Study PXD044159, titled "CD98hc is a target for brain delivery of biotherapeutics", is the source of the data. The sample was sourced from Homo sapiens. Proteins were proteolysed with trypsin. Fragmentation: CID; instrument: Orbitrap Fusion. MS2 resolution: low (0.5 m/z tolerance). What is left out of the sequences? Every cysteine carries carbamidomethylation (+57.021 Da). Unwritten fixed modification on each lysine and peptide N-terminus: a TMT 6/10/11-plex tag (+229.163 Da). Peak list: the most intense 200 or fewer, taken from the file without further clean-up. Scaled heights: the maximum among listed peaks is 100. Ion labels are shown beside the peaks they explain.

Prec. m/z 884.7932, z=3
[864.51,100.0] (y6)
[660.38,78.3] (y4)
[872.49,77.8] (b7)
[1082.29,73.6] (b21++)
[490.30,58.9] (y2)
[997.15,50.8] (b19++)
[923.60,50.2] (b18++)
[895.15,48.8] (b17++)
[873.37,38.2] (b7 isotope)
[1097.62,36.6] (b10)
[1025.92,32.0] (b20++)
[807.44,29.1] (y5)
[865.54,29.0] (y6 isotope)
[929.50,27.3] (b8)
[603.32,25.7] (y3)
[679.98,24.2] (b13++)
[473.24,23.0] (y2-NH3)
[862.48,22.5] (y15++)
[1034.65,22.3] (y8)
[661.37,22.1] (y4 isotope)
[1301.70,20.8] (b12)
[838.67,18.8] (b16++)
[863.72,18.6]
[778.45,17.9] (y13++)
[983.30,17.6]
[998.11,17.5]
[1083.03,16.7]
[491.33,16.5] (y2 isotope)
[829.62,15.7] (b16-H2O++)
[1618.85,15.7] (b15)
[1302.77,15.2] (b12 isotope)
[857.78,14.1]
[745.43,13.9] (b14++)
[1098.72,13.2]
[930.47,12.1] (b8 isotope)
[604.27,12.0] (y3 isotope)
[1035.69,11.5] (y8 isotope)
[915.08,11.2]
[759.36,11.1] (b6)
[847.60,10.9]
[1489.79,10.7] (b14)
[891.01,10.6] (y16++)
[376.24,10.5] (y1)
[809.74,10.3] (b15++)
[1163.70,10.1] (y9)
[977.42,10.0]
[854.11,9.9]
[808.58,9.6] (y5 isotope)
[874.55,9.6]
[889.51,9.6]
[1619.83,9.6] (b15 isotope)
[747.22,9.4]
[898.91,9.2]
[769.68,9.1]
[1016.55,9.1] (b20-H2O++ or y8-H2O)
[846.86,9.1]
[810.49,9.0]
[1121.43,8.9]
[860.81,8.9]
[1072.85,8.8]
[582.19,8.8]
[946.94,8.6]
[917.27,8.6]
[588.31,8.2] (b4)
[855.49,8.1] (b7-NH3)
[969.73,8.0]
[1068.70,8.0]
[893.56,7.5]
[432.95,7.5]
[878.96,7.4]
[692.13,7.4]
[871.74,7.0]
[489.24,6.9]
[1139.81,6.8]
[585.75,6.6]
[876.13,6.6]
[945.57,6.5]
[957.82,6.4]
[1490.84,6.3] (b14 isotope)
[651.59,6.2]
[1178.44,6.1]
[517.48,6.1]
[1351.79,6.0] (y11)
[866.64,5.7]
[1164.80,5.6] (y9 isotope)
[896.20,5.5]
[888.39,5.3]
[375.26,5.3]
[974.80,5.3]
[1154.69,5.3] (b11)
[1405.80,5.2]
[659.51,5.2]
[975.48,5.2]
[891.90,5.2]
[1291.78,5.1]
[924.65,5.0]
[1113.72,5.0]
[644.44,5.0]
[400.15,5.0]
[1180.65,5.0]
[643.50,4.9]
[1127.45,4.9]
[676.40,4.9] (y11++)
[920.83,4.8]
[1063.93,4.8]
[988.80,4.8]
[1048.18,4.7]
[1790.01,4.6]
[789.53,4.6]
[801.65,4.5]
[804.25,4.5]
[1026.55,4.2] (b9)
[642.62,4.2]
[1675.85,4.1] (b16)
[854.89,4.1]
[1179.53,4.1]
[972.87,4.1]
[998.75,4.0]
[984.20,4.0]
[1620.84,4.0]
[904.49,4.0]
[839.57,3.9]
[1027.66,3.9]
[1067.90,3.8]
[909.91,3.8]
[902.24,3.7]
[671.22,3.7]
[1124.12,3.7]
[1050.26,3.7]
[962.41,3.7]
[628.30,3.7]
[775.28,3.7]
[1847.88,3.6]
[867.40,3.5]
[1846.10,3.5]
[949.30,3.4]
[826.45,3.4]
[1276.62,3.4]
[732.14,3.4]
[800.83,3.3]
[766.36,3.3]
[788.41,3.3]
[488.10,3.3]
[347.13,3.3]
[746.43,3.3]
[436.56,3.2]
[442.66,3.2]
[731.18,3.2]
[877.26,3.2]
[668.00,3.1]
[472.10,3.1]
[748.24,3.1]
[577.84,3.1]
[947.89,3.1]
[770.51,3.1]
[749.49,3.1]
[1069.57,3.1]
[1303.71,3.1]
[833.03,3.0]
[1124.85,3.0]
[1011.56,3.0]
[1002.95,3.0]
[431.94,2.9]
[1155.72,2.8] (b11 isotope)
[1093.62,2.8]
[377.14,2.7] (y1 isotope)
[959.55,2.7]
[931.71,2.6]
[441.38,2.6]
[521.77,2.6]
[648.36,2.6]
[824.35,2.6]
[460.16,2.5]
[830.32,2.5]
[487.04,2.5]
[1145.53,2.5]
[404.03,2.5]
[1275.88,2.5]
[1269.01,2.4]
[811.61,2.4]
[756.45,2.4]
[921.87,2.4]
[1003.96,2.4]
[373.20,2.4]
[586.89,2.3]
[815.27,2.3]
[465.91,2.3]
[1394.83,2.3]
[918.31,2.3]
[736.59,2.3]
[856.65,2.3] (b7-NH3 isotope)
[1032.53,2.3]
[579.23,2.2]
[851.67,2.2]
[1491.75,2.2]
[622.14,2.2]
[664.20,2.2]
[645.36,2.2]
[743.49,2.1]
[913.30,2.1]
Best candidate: GIGMGNIGPAGM[Oxidation]GMEGIGFGINK
Est. probability: 0.98
Next best: none close
Modifications: oxidation on M12
Elemental formula: C109[13C]8H192N28[15N]2O33S3
Matched intensity: 61%
Cleavages seen: 18 of 22
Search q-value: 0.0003
From protein: Heterogeneous nuclear ribonucleoprotein M (HNRNPM, P52272)
Taxon: Homo sapiens
Precursor neutral mass: 2651.358 Da
Residues the ladder does not order: G1-M4, G5-N6